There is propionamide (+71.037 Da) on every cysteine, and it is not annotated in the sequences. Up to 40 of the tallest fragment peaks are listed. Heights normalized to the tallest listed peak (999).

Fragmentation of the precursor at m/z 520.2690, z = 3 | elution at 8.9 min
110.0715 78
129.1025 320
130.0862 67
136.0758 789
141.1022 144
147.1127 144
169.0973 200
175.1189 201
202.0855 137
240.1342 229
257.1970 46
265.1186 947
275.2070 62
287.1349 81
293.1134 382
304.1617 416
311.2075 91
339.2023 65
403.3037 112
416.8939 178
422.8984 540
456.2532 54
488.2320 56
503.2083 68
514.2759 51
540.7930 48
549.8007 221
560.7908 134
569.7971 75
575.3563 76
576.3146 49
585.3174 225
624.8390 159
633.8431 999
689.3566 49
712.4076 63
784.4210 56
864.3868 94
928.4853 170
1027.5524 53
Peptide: YEPAAVSEHGDKKK
Posterior probability: 99%
Elemental formula: C68H107N19O23
Calculated monoisotopic mass: 1557.7787 Da
Precursor error: +4.1 ppm
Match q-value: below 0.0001
Source protein: Sodium/potassium-transporting ATPase subunit alpha-1 (ATP1A1, Q08DA1)
Location: 10-23
Protein's organism: Bos taurus
Precursor neutral mass: 1557.785 Da
Order taken from the database: Y1-E2, S7-E8, G10-D11
Assignments:
110.07,immonium H
129.10,y1-H2O
130.09,y1-NH3
136.08,immonium Y
141.10,PA-CO internal
147.11,y1
169.10,PA internal
240.13,PAA internal
257.20,y2-H2O
265.12,a2
275.21,y2
293.11,b2
339.20,PAAV internal
403.30,y3
422.90,y12^3+
514.28,y9^2+
540.79,y10-H2O^2+
549.80,y10^2+
575.36,y5
576.31,y11-H2O^2+
585.32,y11^2+
624.84,y12-H2O^2+
633.84,y12^2+
689.36,y13-H2O^2+
712.41,y6
928.49,y8
1027.55,y9

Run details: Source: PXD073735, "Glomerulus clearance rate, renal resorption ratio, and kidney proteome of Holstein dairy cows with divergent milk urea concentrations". The sample analysed here came from Bos taurus. Recorded for this sample: strain: German Holstein; material: kidney cortex and medulla; medium: total mixed ration, 15% crude protein. Digestion enzyme: trypsin. The spectra were recorded on Q Exactive HF.